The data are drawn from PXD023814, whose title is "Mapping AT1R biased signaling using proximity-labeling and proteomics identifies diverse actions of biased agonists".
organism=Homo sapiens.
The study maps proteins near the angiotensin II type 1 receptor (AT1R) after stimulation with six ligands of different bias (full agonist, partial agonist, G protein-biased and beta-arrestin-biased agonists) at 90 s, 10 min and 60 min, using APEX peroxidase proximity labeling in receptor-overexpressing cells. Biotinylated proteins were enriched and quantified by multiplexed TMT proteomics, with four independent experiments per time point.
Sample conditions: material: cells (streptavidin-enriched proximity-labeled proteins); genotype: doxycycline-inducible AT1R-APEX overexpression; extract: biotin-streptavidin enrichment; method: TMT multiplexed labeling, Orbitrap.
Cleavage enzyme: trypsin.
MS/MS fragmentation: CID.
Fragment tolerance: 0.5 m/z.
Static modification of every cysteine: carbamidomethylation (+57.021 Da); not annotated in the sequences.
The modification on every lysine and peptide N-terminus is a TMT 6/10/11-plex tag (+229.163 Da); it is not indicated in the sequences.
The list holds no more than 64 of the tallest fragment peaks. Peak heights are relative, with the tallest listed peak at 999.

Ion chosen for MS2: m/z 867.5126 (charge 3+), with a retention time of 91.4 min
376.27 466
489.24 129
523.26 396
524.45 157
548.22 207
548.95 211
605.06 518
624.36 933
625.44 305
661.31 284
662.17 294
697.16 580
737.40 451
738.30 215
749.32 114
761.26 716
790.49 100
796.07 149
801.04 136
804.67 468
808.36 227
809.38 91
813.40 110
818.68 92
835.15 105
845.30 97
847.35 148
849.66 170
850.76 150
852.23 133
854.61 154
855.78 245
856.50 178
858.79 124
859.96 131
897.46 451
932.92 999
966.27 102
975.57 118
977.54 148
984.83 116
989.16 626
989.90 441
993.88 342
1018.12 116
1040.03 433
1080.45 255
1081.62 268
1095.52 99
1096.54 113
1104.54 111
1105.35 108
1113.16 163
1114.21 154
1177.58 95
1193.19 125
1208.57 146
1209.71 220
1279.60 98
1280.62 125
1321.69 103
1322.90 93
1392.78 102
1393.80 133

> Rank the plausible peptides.
RPEEIIQILAQSQGAITFK
P(correct): 99%

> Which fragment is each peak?
y1 at 376.27, y2 at 523.26, y2+i at 524.45, b7²⁺ at 548.22, y9²⁺ or b8²⁺ at 605.06, y3 at 624.36, y3+i at 625.44, b9²⁺ at 661.31, y11²⁺ or b10²⁺ at 697.16, y4 at 737.40, y4+i at 738.30, b11²⁺ at 761.26, y5-H2O at 790.49, b12²⁺ at 804.67, y5 at 808.36, y5+i at 809.38, b5 at 854.61, b14²⁺ at 897.46, b15²⁺ at 932.92, y7-H2O at 975.57, b16²⁺ at 989.16, b17²⁺ at 1040.03, y8 at 1080.45, b7 at 1095.52, b18²⁺ at 1113.16, y9 or b8 at 1208.57, y10 at 1279.60, b9 at 1321.69, y11 or b10 at 1392.78

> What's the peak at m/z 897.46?
The ion observed at m/z 897.46 is b14²⁺. It represents the first 14 residues (RPEEIIQILAQSQG), charge 2+.

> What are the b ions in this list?
b5, b7, b9, b11, b12, b14, b15, b16, b17 and b18.

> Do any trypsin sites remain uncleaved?
It has none.

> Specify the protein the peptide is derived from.
MAGUK p55 subfamily member 7 (MPP7, Q5T2T1), residues 197 to 215.